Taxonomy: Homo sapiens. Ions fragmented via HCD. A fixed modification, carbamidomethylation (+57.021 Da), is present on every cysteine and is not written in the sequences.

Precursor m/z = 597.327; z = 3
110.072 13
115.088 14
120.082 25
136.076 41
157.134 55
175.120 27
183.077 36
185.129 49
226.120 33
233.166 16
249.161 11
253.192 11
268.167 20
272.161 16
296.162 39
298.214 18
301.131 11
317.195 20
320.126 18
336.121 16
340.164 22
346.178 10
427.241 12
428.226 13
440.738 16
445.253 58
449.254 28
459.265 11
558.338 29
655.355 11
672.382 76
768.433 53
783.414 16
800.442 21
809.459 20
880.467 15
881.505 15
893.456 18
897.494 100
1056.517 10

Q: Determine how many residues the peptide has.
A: 16 residues long.

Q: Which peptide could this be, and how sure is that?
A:
- ALLFGDYLPQNIQAAR	99%

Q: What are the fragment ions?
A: 120.08 imm(F), 136.08 imm(Y), 157.13 a2, 175.12 y1, 185.13 b2, 226.12 int. PQ, 298.21 b3, 317.20 y3, 320.13 int. FGD, 336.12 int. GDY, 340.16 int. PQN, 427.24 y4-H2O, 428.23 y4-NH3, 440.74 y8-NH3^2, 445.25 y4, 449.25 y8^2, 558.34 y5, 655.36 y6-NH3, 672.38 y6, 783.41 y7-NH3, 800.44 y7, 880.47 y8-NH3, 897.49 y8